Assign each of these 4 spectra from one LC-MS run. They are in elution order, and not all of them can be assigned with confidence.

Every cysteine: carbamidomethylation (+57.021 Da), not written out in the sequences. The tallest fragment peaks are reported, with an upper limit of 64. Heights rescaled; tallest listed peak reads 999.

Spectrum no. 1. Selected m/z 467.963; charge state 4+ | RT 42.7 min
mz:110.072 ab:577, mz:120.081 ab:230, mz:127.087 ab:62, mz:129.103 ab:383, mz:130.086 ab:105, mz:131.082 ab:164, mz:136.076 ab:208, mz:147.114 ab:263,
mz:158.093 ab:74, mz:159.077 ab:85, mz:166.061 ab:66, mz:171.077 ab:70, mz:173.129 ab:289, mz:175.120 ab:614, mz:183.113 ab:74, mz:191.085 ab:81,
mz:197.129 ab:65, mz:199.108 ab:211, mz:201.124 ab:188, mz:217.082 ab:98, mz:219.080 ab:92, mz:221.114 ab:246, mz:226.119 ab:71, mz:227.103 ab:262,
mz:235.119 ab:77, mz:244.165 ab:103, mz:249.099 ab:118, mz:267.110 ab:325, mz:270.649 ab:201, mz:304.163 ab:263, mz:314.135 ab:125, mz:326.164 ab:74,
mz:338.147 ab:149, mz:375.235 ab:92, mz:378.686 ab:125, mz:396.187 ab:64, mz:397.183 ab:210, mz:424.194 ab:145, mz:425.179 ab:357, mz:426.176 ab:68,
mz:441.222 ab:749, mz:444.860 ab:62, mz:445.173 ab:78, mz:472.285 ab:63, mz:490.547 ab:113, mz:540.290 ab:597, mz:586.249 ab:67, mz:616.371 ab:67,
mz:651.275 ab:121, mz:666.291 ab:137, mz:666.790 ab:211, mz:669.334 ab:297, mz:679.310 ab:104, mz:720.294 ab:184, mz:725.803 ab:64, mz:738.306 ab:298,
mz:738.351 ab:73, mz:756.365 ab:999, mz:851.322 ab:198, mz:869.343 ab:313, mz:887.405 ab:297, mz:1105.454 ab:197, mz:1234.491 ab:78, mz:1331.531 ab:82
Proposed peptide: ISAEHPESMMSEVHER
Conf.: 0.99
Formula: C76H121N23O28S2 | Protein's organism: Homo sapiens | Neutral mass: 1867.823 Da
What each peak is: 756.365 [y6]; 441.222 [y3]; 175.120 [y1]; 540.290 [y4]; 110.072 [imm(H)]; 425.179 [internal SAEH]; 267.110 [internal EH]; 669.334 [y5]; 887.405 [y7]; 173.129 [a2]; 304.163 [y2]; 227.103 [internal PE]; 221.114 [y3 2+]; 666.790 [y11 2+ iso1]; 199.108 [internal PE-CO]; 270.649 [y4 2+]; 201.124 [b2]; 131.082 [internal SA-CO]; 338.147 [internal AEH]; 424.194 [y3-NH3]; 666.291 [y11 2+]; 378.686 [y6 2+]; 314.135 [internal PES]; 249.099 [internal EH-H2O]; 244.165 [a3]; 217.082 [internal ES]; 219.080 [internal SM]; 159.077 [internal SA]; 191.085 [internal SM-CO]; 445.173 [internal PESM]; 235.119 [internal HP]; 158.093 [y1-NH3]; 326.164 [y5-H2O 2+]; 183.113 [b2-H2O]; 738.351 [y6-H2O]

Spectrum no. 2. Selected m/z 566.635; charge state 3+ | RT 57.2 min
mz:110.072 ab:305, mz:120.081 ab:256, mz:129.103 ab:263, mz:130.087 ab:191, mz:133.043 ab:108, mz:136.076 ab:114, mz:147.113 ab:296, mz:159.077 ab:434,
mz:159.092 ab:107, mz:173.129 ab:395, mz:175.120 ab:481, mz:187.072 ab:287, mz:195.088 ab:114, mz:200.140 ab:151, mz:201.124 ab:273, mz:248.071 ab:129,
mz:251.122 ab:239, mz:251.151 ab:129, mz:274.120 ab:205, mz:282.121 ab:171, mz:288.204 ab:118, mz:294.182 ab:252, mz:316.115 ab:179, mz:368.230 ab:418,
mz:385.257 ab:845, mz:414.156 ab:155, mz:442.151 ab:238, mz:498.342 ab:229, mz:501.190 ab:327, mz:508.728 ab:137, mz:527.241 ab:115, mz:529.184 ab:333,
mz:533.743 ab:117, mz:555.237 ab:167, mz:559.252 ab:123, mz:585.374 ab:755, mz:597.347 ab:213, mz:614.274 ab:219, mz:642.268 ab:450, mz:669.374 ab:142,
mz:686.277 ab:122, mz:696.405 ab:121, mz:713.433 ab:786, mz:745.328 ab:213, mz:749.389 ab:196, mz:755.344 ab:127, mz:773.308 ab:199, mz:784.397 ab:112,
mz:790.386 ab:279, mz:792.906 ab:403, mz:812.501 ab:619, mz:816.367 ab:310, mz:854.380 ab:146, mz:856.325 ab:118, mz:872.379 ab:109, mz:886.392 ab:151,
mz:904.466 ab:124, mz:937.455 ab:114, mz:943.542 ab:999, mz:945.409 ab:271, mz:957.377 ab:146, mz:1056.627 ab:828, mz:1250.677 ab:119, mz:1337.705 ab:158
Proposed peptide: ISCSGHLMVQSLPIR
Conf.: 0.99
Formula: C72H124N22O21S2 | Protein's organism: Homo sapiens | Neutral mass: 1696.883 Da
What each peak is: 943.542 [y8]; 385.257 [y3]; 1056.627 [y9]; 713.433 [y6]; 585.374 [y5]; 812.501 [y7]; 175.120 [y1]; 642.268 [b6]; 368.230 [y3-NH3]; 792.906 [y14 2+]; 173.129 [a2]; 110.072 [imm(H)]; 201.124 [b2]; 442.151 [internal CSGH]; 498.342 [y4]; 614.274 [a6]; 597.347 [y10 2+]; 749.389 [y13 2+]; 282.121 [internal SGH]; 886.392 [b8]; 669.374 [y12 2+]; 248.071 [internal SC]; 251.151 [internal HL]; 696.405 [y6-NH3]; 288.204 [y2]; 195.088 [internal GH]; 784.397 [y14-NH3 2+]; 133.043 [imm(C(cam))]

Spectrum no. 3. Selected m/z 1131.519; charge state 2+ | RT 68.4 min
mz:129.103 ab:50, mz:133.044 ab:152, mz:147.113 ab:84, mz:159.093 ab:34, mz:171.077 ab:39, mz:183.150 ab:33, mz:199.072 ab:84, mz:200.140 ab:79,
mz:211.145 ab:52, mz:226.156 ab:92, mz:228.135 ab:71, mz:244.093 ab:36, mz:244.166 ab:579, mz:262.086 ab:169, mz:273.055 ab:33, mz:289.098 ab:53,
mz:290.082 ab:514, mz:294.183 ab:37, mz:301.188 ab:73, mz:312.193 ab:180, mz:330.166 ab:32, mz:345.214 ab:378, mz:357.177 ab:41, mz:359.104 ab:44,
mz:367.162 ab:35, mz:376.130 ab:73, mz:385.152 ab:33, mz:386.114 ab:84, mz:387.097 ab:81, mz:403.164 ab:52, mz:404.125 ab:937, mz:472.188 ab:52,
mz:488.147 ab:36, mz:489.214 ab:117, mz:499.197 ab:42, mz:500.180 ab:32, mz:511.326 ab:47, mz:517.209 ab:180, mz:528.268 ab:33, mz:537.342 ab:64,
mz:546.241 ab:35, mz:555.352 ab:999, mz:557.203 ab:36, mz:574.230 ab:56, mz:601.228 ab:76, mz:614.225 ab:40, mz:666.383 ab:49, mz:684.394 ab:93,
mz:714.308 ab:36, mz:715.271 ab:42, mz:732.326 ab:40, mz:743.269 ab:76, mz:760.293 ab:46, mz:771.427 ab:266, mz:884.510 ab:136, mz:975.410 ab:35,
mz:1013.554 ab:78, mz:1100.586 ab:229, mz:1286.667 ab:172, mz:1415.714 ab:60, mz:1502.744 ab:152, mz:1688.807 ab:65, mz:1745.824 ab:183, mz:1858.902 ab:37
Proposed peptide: CENLGGESEWSEISEPITPK
Conf.: 0.99
Formula: C96H148N24O37S | Protein's organism: Homo sapiens | Neutral mass: 2261.023 Da
What each peak is: 555.352 [y5]; 404.125 [b3]; 244.166 [y2]; 290.082 [b2]; 345.214 [y3]; 771.427 [y7]; 1100.586 [y10]; 1745.824 [y16]; 312.193 [internal PIT]; 517.209 [b4]; 1286.667 [y11]; 262.086 [a2]; 1502.744 [y13]; 133.044 [a1]; 884.510 [y8]; 489.214 [a4]; 684.394 [y6]; 226.156 [y2-H2O]; 147.113 [y1]; 386.114 [b3-H2O]; 387.097 [b3-NH3]; 200.140 [internal NL-CO]; 1013.554 [y9]; 743.269 [b7-NH3]; 376.130 [a3]; 228.135 [internal NL]; 1688.807 [y15]; 537.342 [y5-H2O]; 1415.714 [y12]; 574.230 [b5]; 403.164 [internal SEW]; 211.145 [internal PI]; 129.103 [y1-H2O]; 666.383 [y6-H2O]; 760.293 [b7]; 499.197 [b4-H2O]; 357.177 [internal ENL]; 614.225 [b6-NH3]; 294.183 [internal PIT-H2O]; 1858.902 [y17]; 557.203 [b5-NH3]; 244.093 [internal EN]; 159.093 [imm(W)]; 183.150 [internal PI-CO]; 385.152 [internal SEW-H2O]; 330.166 [internal SEI]; 500.180 [b4-NH3]

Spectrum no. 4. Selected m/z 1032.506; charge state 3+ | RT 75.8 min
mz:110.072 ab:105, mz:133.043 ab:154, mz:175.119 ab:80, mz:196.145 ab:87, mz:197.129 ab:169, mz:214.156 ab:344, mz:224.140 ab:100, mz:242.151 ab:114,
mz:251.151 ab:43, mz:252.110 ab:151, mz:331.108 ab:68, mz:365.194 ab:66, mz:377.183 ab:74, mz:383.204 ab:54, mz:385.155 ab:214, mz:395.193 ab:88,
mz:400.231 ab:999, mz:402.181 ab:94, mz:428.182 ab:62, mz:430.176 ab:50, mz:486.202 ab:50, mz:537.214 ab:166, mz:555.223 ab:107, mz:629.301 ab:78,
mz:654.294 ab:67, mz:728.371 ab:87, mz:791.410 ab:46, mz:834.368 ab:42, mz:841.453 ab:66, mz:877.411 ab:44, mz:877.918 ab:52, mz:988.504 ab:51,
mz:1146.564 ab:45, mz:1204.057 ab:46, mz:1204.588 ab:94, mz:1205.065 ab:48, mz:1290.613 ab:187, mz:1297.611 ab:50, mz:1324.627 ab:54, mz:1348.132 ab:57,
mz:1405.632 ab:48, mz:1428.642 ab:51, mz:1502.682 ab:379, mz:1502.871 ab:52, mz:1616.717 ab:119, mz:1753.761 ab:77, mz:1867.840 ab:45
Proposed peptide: QLCTSVYYTIIHNPN[+0.9840]GSGTFIVNDPQR
Conf.: 0.75
Runners-up: QLCTSVYYTIIHN[+0.9840]PNGSGTFIVNDPQR - 0.15
The fragments leave the site open.
Protein's organism: Homo sapiens | Neutral mass: 3094.496 Da
What each peak is (first sequence): 400.231 [y3]; 214.156 [a2]; 385.155 [b3-NH3]; 133.043 [imm(C(cam))]; 252.110 [internal HN]; 242.151 [b2]; 110.072 [imm(H)]; 224.140 [b2-H2O]; 402.181 [b3]; 728.371 [y6]; 175.119 [y1]; 629.301 [y5]; 365.194 [internal IHN]; 841.453 [y7]; 428.182 [internal YYT]; 383.204 [y3-NH3]; 877.918 [y16 2+ iso1]; 486.202 [b4-NH3]; 877.411 [y16 2+]; 251.151 [internal IH]

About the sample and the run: The material is from Homo sapiens. For digestion, trypsin was used. Fragmentation type: HCD.